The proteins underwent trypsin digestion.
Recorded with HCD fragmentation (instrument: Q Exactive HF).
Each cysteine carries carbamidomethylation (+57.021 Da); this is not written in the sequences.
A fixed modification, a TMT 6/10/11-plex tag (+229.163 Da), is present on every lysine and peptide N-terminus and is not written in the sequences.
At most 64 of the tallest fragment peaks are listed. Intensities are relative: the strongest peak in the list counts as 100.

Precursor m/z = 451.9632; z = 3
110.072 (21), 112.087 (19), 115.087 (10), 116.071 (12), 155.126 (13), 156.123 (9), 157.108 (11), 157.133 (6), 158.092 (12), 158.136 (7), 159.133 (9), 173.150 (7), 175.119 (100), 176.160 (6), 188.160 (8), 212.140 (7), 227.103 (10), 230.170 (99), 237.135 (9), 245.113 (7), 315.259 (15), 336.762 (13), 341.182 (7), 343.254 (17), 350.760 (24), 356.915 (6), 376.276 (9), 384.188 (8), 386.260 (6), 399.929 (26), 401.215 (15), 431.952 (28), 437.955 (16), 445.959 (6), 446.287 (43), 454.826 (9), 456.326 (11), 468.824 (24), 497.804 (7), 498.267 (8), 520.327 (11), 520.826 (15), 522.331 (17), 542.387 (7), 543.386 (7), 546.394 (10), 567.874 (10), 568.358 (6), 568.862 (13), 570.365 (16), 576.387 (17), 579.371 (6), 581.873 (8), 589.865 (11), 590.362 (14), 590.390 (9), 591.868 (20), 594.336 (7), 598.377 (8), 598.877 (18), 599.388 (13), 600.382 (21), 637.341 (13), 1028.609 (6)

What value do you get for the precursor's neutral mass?
1352.868 Da, the result of (m/z minus 1.00728) times 3.

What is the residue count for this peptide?
It contains 7 residues.

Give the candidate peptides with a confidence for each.
IKPRPER (probable)

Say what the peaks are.
y1 175.12, y3 401.22, b1 343.25, b2++ 350.76, b6++ 590.39, y1-H2O 157.11, y1-NH3 158.09, y3-NH3 384.19, y5-NH3 637.34, y6-NH3++ 497.80, b4-NH3++ 468.82, b6-NH3++ 581.87, a1 315.26, parent-H2O+++ 445.96, parent-NH3+++ 446.29, imm R-NH3 112.09, cleaved tag 230.17

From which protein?
RNA polymerase II subunit A C-terminal domain phosphatase SSU72 (SSU72, Q9NP77), residues 91 to 97.